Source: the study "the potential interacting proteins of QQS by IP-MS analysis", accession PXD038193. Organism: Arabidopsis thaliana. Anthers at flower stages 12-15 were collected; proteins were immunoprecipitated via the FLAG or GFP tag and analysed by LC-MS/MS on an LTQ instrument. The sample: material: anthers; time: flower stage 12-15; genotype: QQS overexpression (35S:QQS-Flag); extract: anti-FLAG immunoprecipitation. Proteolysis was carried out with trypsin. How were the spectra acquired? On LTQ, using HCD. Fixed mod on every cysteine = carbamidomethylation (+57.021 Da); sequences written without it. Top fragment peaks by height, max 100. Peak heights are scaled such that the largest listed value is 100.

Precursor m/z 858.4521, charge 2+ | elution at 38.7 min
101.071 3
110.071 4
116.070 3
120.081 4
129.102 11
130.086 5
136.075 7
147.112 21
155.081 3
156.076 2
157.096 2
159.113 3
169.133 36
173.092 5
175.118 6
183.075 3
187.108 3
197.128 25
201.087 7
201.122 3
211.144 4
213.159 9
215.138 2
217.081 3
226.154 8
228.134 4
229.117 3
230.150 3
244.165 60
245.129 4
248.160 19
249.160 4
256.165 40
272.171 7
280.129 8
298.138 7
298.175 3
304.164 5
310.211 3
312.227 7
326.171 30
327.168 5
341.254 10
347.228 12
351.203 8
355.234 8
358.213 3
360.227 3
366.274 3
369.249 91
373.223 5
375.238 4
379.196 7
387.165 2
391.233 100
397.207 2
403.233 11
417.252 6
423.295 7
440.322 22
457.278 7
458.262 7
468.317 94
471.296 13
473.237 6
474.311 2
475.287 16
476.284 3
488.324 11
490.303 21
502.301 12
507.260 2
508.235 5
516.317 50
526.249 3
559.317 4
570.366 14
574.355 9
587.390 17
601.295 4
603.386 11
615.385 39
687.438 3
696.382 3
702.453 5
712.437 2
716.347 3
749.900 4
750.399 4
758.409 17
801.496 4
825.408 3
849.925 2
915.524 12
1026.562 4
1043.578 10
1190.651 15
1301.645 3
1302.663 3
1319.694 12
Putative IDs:
- EAPVEFQNNLVQVTK, probability 99%
Mods: none
Precursor mass error: +0.4 ppm
Explained intensity: 25%
Cleavages seen: 12 of 14
Neutral mass: 1714.890 Da
Order not shown by the fragments: E1-A2
Annotated peaks: imm(Q) at 101.071 | imm(F) at 120.081 | y1-H2O at 129.102 | y1-NH3 at 130.086 | y1 at 147.112 | a2 at 173.092 | b2-H2O at 183.075 | b2 at 201.087 | y2-H2O at 230.150 | y2 at 248.160 | b3-H2O at 280.129 | b3 at 298.138 | internal-PVE at 326.171 | y3 at 347.228 | b4-H2O at 379.196 | b4 at 397.207 | y4-H2O at 457.278 | y8++ at 458.262 | internal-PVEF at 473.237 | y4 at 475.287 | b5-H2O at 508.235 | b5 at 526.249 | y5 at 574.355 | internal-PVEFQ at 601.295 | y6 at 687.438 | y13-NH3++ at 749.900 | y13-NH3++ isotope at 750.399 | y13++ at 758.409 | y8 at 915.524 | y9-NH3 at 1026.562 | y9 at 1043.578 | y10 at 1190.651 | y11-NH3 at 1302.663 | y11 at 1319.694